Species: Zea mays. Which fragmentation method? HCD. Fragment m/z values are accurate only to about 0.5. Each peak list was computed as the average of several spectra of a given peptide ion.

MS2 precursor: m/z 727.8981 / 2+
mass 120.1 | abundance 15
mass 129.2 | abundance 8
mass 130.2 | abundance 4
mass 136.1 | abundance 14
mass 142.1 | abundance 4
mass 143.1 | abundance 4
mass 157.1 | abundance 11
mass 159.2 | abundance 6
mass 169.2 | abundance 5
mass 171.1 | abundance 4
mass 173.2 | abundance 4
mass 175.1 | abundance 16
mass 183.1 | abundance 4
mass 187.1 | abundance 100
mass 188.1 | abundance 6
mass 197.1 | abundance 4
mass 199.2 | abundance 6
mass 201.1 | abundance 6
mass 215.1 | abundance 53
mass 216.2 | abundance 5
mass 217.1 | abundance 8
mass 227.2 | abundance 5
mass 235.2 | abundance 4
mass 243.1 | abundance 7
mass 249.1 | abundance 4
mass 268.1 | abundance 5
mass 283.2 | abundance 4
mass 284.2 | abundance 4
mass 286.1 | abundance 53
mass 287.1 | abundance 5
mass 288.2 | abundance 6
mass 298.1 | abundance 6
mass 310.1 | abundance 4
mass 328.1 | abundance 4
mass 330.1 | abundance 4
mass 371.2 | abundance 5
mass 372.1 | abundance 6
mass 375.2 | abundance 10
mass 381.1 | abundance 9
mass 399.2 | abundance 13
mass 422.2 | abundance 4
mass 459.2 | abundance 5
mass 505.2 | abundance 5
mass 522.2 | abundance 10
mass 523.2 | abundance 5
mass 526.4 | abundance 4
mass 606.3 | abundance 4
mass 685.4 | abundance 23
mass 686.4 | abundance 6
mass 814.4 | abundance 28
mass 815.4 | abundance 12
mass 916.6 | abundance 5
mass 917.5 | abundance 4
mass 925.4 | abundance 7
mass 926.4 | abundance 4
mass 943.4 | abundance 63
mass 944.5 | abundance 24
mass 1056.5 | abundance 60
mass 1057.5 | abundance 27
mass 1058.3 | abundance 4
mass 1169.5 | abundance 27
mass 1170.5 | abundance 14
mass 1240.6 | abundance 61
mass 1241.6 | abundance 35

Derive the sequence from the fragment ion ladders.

Since the precursor at m/z 727.8981 has charge 2+, its neutral mass is 1453.782 Da.

y ions, from the C-terminus, starting at water plus a proton (19.018):
y1 175.1: +156.1 = R
y2 288.2: +113.1 = L/I
y3 375.2: +87.0 = S
y4 522.2: +147.0 = F
y5 685.4: +163.2 = Y
y6 814.4: +129.0 = E
y7 943.4: +129.0 = E
y8 1056.5: +113.1 = L/I
y9 1169.5: +113.0 = L/I
y10 1240.6: +71.1 = A
Delta (MH+ - last y): 214.2 = a mass that would fit D + V, or L/I + T

b series, read from the N-terminus, starting from a proton (1.007):
b2 215.1: +214.1 = a mass that would fit D + V, or L/I + T
b3 286.1: +71.0 = A
b4 399.2: +113.1 = L/I

Partial sequence: <214.1>ALLEEYFSLR. Each L may be isoleucine.

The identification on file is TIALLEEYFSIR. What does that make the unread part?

- TI: calculated 214.132, observed 214.1
Its calculated mass is 1453.782 Da, and the precursor gives 1453.782.

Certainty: high, 99%
Explained peaks: 120.1 [Imm-F] | 136.1 [Imm-Y] | 157.1 [y(1)-H2O] | 175.1 [y(1)] | 187.1 [a(2)] | 197.1 [b(2)-H2O] | 215.1 [b(2)] | 268.1 [b(3)-H2O] | 286.1 [b(3)] | 288.2 [y(2)] | 371.2 [a(4)] | 375.2 [y(3)] | 381.1 [b(4)-H2O] | 399.2 [b(4)] | 505.2 [y(4)-NH3] | 522.2 [y(4)] | 523.2 [y(4) M+1] | 685.4 [y(5)] | 686.4 [y(5) M+1] | 814.4 [y(6)] | 815.4 [y(6) M+1] | 925.4 [y(7)-H2O] | 943.4 [y(7)] | 944.5 [y(7) M+1] | 1056.5 [y(8)] | 1057.5 [y(8) M+1] | 1169.5 [y(9)] | 1170.5 [y(9) M+1] | 1240.6 [y(10)] | 1241.6 [y(10) M+1]